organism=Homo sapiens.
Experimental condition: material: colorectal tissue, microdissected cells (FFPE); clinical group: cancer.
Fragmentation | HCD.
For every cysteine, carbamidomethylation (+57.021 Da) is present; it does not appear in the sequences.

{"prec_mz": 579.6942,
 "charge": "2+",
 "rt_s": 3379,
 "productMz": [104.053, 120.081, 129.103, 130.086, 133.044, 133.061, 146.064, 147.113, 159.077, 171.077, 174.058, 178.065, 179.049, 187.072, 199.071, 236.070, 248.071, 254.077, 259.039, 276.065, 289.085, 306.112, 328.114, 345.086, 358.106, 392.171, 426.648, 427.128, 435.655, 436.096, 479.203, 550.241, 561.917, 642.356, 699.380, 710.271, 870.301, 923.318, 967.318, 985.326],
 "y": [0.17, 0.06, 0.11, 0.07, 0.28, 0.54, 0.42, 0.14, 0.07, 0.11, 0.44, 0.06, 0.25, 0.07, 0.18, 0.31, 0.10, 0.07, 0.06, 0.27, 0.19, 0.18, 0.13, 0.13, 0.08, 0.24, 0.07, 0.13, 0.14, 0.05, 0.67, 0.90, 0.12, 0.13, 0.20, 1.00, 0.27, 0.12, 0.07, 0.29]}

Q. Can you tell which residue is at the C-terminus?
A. Cysteine [C].

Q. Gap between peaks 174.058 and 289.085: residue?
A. The residue mass of aspartate (D) is 115.027, which matches the gap of 115.027.

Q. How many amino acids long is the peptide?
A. 9 amino acid residues.

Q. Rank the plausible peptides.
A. {"[+42.0106]-MDCCASRGC": "confident"}

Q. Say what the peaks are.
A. [(710.271, "y6"), (550.241, "y5"), (479.203, "y4"), (174.058, "b1"), (146.064, "a1"), (236.070, "y2"), (985.326, "y8"), (133.044, "immonium C(cam)"), (870.301, "y7"), (276.065, "int DC"), (179.049, "y1"), (392.171, "y3"), (289.085, "b2"), (104.053, "immonium M"), (435.655, "y7(2+)"), (923.318, "b7"), (248.071, "int DC-28"), (159.077, "int AS"), (426.648, "y7-18(2+)"), (967.318, "y8-18"), (436.096, "int DCC")]